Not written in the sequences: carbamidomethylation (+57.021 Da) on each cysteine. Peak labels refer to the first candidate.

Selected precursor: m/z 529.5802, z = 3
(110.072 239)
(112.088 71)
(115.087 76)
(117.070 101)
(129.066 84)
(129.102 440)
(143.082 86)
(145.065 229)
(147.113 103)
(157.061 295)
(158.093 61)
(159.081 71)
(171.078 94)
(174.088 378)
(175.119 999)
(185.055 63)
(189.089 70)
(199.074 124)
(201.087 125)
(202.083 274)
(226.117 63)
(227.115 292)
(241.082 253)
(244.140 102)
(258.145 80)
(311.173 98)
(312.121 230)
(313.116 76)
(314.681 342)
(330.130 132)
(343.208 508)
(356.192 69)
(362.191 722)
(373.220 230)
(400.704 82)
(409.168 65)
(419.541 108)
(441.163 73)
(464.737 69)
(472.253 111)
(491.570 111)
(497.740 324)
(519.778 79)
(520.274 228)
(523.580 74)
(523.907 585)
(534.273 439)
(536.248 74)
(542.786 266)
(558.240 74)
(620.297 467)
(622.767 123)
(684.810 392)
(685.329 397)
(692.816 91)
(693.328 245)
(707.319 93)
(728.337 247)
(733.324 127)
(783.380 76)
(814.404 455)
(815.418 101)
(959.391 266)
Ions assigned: {"y(1) +R": 175.119, "y(3) +PA": 343.208, "y(4) +E": 472.253, "y(5)++ +R": 314.681, "y(7)++ +GD": 400.704, "y(9)++ +QR": 542.786, "y(11)+++ +GD": 419.541, "y(12)++ +E": 693.328, "y(13)+++ +S": 491.570, "b(2) +NS": 202.083, "b(9)": 959.391, "b(10)++ +R": 558.240, "b(11)++ +E": 622.767, "y(1)-NH3": 158.093, "y(7)-NH3": 783.380, "y(9)-NH3++": 534.273, "y(11)-NH3++": 620.297, "y(12)-NH3++": 684.810, "y(13)-NH3++": 728.337, "b(2)-NH3": 185.055, "b(3)-H2O": 313.116, "a(2)": 174.088, "precursor-H2O+++": 523.580, "precursor-NH3+++": 523.907, "imm(R-NH3)": 112.088}
Interpretation: NSEGDQRGDREPAR, confident
Molecular formula: C60H99N25O26; Calculated mass: 1585.7193 Da; Backbone bonds with an ion: 9 of 13; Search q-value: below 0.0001; Protein: Capping protein-inhibiting regulator of actin dynamics (Cracd, Q5PR69); Location: 750-763; Species: Mus musculus; Residues whose order the peaks leave open: G4-D5, Q6-R7, G8-D9, P12-A13

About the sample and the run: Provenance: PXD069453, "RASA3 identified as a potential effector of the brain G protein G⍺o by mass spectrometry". Species: Mus musculus. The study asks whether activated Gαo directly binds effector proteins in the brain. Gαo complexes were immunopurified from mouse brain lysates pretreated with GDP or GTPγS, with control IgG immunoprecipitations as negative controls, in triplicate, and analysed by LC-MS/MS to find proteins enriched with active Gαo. Experimental condition: material: whole brain lysate immunoprecipitate; treatment: anti-Gαo IP, GTPγS; dose: 100 µM nucleotide; extract: gel plug in-gel tryptic digest. Digestion of the proteins employed trypsin. Which instrument? Q Exactive Plus.